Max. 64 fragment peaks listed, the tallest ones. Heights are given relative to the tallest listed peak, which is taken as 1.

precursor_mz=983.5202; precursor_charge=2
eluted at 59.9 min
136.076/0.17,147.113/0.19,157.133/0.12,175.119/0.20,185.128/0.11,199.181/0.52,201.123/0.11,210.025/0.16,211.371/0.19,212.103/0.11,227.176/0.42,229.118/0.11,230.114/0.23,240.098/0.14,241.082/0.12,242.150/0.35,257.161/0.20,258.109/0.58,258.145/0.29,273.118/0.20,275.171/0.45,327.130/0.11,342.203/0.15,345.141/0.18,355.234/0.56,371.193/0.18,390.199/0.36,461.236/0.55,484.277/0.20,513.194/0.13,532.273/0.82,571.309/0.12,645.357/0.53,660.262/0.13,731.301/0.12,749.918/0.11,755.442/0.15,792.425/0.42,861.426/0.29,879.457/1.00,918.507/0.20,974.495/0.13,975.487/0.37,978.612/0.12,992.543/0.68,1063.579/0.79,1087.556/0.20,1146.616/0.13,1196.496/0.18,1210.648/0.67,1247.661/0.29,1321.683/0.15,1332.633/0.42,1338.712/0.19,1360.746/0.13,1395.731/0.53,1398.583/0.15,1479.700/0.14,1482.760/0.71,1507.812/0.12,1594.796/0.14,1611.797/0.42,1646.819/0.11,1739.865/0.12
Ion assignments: 147.11 y1+; 275.17 y2+; 390.20 y3+; 461.24 y4+; 532.27 y5+; 645.36 y6+; 792.43 y7+; 879.46 y8+; 992.54 y9+; 1063.58 y10+; 1210.65 y11+; 1338.71 y12+; 1395.73 y13+; 1482.76 y14+; 1611.80 y15+; 1739.87 y16+; 227.18 b2+; 355.23 b3+; 484.28 b4+; 571.31 b5+; 974.50 b9+; 1321.68 b12+; 257.16 y2-H2O+; 258.15 y2-NH3+; 861.43 y16-H2O++; 199.18 a2+; 157.13 int AL-CO; 185.13 int AL; 201.12 int LS; 230.11 int QE-CO; 240.10 int QE-H2O; 242.15 int LQ; 258.11 int QE; 273.12 int SGQ; 327.13 int QES-H2O; 345.14 int QES; 371.19 int LQE
First choice: LLQESGQFALSFLAADQK
Certainty: secure
Chemical formula: C89H140N22O28 | Calculated mass: 1965.0207 Da | Mass error: +2.6 ppm | Backbone bonds with an ion: 16 of 17 | Source protein: Slr0001 protein (slr0001, Q55660) | Neutral mass: 1965.026 Da | Stretches of unproven order: none

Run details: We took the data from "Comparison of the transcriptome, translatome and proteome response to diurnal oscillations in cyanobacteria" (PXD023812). This one is from Synechocystis sp. PCC 6803 substr. GT-I. Digestion: trypsin. Instrument and fragmentation method: Q Exactive HF, HCD.